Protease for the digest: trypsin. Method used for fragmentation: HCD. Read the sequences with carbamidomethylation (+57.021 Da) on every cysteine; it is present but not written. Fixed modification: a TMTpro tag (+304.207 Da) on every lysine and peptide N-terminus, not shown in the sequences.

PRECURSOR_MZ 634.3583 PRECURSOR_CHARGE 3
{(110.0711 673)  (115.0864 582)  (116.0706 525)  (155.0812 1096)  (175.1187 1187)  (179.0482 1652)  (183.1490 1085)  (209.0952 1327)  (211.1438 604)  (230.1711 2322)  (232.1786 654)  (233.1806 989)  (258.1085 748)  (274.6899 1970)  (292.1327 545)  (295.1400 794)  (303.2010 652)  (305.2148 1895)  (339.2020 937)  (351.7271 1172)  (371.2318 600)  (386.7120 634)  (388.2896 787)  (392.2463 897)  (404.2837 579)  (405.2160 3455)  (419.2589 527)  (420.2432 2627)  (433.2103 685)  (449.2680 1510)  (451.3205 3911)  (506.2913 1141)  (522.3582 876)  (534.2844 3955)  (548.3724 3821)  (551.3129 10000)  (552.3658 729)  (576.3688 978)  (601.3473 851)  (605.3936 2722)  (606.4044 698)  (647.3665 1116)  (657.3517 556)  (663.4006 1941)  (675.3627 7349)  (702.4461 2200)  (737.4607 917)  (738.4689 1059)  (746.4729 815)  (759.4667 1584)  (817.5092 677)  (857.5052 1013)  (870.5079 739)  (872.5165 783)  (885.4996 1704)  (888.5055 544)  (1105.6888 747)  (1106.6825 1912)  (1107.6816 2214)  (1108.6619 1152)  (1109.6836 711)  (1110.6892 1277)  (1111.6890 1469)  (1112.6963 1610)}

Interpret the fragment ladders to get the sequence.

Converting the precursor at m/z 634.3583 (3+) to neutral mass gives 1900.053 Da.

y ions in order from the C-terminus, measured from water plus a proton (19.018):
y1 451.3205: +432.3027 = K(+304.21)
y2 548.3724: +97.0519 = P
y3 605.3936: +57.0212 = G
y4 702.4461: +97.0525 = P
y5 759.4667: +57.0206 = G
y6 888.5055: +129.0388 = E
From the final y ion to the whole peptide (MH+): 1012.55 = an unassigned stretch

b ions, from the N-terminus, starting at a proton (1.007):
b1 392.2463: +391.2390 = S with the terminal +304.21
b2 449.2680: +57.0217 = G
b4 675.3627: +226.0947 = possibly E + P
b6 885.4996: +210.1369 = possibly L/I + P

From b 885.4996, y 888.5055 and the neutral mass: 128.06 = Q

Combined: SG(226.0947 Da)(210.1369 Da)QEGPGPK. These steps give only the mass of each gap.

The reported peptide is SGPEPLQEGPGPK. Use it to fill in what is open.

PE accounts for the 226.0947 gap (calc. 226.095).
PL accounts for the 210.1369 gap (calc. 210.137).
Calculated mass 1900.055 Da; observed 1900.053 Da.

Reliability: secure, 99%
Interpreted peaks: 274.6899 is y2^2, 303.2010 is y3^2, 305.2148 is whole tag, 339.2020 is internal-PLQ, 351.7271 is y4^2, 392.2463 is b1, 449.2680 is b2, 451.3205 is y1, 548.3724 is y2, 605.3936 is y3, 647.3665 is a4, 657.3517 is b4-H2O, 675.3627 is b4, 702.4461 is y4, 759.4667 is y5, 857.5052 is a6, 870.5079 is y6-H2O, 885.4996 is b6, 888.5055 is y6